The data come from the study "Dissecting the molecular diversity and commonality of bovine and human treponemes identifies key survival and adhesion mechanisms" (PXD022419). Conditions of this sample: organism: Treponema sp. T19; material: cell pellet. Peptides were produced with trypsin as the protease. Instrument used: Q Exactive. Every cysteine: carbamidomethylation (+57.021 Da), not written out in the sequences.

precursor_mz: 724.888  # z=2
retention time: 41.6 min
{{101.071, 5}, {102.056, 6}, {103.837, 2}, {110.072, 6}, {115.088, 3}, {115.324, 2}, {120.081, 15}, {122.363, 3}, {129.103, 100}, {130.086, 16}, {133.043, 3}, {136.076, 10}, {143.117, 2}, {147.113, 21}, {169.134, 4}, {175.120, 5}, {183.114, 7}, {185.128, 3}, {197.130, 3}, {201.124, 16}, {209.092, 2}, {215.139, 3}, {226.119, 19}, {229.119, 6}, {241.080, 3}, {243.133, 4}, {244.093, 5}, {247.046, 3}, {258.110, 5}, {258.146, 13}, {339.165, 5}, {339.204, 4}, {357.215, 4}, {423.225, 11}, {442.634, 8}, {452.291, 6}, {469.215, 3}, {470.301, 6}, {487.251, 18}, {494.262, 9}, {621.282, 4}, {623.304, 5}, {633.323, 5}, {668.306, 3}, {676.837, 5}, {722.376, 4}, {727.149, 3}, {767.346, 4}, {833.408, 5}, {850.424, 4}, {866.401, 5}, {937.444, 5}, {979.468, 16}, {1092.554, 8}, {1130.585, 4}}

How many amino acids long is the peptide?
12 amino acid residues.

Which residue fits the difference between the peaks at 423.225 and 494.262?
With a residue mass of 71.037, alanine (A) matches the gap of 71.037.

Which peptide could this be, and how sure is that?
- IDKIEQVEAFEK - high

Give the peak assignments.
147.113: y1
423.225: y3
494.262: y4
623.304: y5
722.376: y6
850.424: y7
979.468: y8
1092.554: y9
229.119: b2
357.215: b3
470.301: b4
129.103: y1-H2O
130.086: y1-NH3
258.146: y2-H2O
833.408: y7-NH3
339.204: b3-H2O
452.291: b4-H2O
201.124: a2
101.071: Q immonium
102.056: E immonium
120.081: F immonium

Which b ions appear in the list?
b2, b3 and b4.

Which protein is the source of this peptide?
AMP-dependent synthetase/ligase domain-containing protein (HMPREF9195_00215, A0AA87TH25, Treponema medium), residues 537 to 548.

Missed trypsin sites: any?
Cleavage did not occur after K3; the total is 1.